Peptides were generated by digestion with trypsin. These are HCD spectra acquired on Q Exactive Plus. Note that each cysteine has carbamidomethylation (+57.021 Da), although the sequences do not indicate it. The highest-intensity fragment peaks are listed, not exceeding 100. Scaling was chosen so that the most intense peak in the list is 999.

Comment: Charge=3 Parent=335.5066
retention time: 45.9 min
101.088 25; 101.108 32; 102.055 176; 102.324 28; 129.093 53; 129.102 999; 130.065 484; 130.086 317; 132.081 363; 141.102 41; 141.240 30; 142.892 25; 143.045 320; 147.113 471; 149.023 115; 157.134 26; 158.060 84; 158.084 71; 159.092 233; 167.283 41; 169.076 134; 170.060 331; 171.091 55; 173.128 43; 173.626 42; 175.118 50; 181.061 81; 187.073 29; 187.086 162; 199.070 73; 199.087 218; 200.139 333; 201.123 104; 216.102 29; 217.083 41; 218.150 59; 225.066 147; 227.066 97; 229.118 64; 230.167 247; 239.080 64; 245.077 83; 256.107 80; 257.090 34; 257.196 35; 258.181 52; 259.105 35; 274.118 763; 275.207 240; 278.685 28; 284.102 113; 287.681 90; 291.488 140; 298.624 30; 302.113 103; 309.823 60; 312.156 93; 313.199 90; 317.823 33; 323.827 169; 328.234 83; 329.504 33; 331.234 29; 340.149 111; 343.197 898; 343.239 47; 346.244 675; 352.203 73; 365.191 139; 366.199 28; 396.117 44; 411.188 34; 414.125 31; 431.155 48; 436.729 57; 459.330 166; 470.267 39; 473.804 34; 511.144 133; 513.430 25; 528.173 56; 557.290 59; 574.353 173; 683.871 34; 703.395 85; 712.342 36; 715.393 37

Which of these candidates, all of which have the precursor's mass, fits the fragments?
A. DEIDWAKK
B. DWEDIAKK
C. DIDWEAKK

B, DWEDIAKK. Series b and y, matched ions: 5 for A, 12 for B and 5 for C.

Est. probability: 99%
Peak annotations: 101.108 is immonium K; 102.055 is immonium E; 129.102 is y1-H2O; 130.086 is y1-NH3; 147.113 is y1; 159.092 is immonium W; 173.626 is y3++; 200.139 is internal-AK; 201.123 is internal-DI-CO; 217.083 is internal-ED-CO; 227.066 is internal-ED-H2O; 229.118 is internal-DI; 230.167 is y4++; 245.077 is internal-ED; 257.196 is y2-H2O; 258.181 is y2-NH3; 274.118 is a2; 275.207 is y2; 284.102 is b2-H2O; 287.681 is y5++; 302.113 is b2; 328.234 is y3-H2O; 329.504 is precursor-H2O+++; 343.197 is y6-H2O++; 346.244 is y3; 352.203 is y6++; 431.155 is b3; 436.729 is y7-NH3++; 459.330 is y4; 528.173 is b4-H2O; 574.353 is y5; 703.395 is y6